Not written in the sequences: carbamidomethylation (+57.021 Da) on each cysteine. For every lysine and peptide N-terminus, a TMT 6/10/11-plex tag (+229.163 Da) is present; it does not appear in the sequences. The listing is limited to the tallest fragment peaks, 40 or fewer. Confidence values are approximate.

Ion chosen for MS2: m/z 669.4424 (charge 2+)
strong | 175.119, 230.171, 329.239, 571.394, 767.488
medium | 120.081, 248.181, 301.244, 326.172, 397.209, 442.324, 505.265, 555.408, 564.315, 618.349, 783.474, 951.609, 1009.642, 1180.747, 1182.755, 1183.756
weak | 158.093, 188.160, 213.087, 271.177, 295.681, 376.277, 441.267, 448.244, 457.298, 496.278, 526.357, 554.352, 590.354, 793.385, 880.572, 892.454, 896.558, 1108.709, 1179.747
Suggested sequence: VILPDLAVLR (0.99)
PTMs: only the fixed ones
Error: +4.3 ppm
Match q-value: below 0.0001
Protein: 1-phosphatidylinositol 4,5-bisphosphate phosphodiesterase (Plcb4, Q91UZ1)
Organism: Mus musculus
Observed mass: 1336.870 Da
Identified fragments: [(230.171, "cleaved tag"), (571.394, "y5"), (175.119, "y1"), (767.488, "b5"), (329.239, "b1"), (555.408, "b3"), (442.324, "b2"), (301.244, "a1"), (1009.642, "y9"), (783.474, "y7"), (397.209, "int PDLA"), (951.609, "b7"), (326.172, "int LPD"), (213.087, "int PD"), (896.558, "y8"), (880.572, "b6"), (271.177, "y2-NH3"), (158.093, "y1-NH3"), (496.278, "int PDLAV")]

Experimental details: Sample from Mus musculus. Sample details: material: spinal cord, Triton X-100 insoluble fraction; extract: 0.5% Triton X-100 insoluble fraction. Enzyme used for proteolysis: trypsin. Mass spectrometer: Orbitrap Fusion Lumos.